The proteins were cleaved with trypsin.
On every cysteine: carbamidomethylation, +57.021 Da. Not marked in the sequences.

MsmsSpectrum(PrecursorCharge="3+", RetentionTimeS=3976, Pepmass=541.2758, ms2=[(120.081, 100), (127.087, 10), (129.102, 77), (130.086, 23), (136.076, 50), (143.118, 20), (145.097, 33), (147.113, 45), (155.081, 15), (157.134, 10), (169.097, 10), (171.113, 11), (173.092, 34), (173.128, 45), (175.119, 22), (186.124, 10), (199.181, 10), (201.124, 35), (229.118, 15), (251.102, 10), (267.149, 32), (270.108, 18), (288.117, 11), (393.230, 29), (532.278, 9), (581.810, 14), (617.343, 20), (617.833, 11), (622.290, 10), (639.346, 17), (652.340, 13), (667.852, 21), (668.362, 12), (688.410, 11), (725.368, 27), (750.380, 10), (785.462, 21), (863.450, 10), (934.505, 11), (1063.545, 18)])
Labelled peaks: no assignments
Candidate: no confident match
Measured neutral mass: 1620.806 Da